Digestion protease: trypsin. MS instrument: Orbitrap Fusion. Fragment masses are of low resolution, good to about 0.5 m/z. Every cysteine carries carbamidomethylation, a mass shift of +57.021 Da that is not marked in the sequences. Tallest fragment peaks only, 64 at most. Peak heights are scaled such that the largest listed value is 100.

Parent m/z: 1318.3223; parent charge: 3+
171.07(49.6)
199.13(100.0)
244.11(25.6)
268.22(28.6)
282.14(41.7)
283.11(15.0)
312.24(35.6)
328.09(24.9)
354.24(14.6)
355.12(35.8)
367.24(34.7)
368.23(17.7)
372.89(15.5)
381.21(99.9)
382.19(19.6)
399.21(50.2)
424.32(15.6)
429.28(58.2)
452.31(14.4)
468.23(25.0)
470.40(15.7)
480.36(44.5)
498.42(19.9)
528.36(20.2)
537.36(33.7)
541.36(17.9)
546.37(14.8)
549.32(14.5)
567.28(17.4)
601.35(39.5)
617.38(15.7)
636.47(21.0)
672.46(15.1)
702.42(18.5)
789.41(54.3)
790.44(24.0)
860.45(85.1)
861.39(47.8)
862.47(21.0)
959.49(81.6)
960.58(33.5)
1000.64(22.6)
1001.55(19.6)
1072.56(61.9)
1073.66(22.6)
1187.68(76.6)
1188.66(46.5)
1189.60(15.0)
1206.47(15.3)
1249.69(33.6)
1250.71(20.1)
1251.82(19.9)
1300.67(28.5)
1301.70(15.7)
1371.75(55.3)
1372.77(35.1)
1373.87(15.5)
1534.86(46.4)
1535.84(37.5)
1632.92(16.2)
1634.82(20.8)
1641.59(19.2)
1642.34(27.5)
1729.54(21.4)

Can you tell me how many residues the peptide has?
37 residues in total.

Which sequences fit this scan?
#1 VVLSVSSPETTVDEVEFEENEVYAIDIVASTGDGKPK [99%]

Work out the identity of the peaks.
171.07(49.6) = a2
199.13(100.0) = b2
244.11(25.6) = y2
268.22(28.6) = none
282.14(41.7) = none
283.11(15.0) = none
312.24(35.6) = b3
328.09(24.9) = none
354.24(14.6) = y3-H2O
355.12(35.8) = none
367.24(34.7) = none
368.23(17.7) = none
372.89(15.5) = none
381.21(99.9) = b4-H2O
382.19(19.6) = b4-H2O iso1
399.21(50.2) = b4
424.32(15.6) = none
429.28(58.2) = y4
452.31(14.4) = none
468.23(25.0) = none
470.40(15.7) = a5
480.36(44.5) = b5-H2O or y10++
498.42(19.9) = b5
528.36(20.2) = none
537.36(33.7) = none
541.36(17.9) = none
546.37(14.8) = none
549.32(14.5) = none
567.28(17.4) = b6-H2O
601.35(39.5) = y6
617.38(15.7) = none
636.47(21.0) = none
672.46(15.1) = b7
702.42(18.5) = y7
789.41(54.3) = y8
790.44(24.0) = y8 iso1
860.45(85.1) = y9
861.39(47.8) = y9 iso1
862.47(21.0) = none
959.49(81.6) = y10
960.58(33.5) = y10 iso1
1000.64(22.6) = none
1001.55(19.6) = none
1072.56(61.9) = y11
1073.66(22.6) = y11 iso1
1187.68(76.6) = y12
1188.66(46.5) = y12 iso1
1189.60(15.0) = none
1206.47(15.3) = y22++
1249.69(33.6) = none
1250.71(20.1) = none
1251.82(19.9) = none
1300.67(28.5) = y13
1301.70(15.7) = y13 iso1
1371.75(55.3) = y14
1372.77(35.1) = y14 iso1
1373.87(15.5) = none
1534.86(46.4) = y15
1535.84(37.5) = y15 iso1
1632.92(16.2) = none
1634.82(20.8) = none
1641.59(19.2) = y30++
1642.34(27.5) = none
1729.54(21.4) = none

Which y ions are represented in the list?
y2, y4, y6, y7, y8, y9, y10, y11, y12, y13, y14, y15, y22 and y30.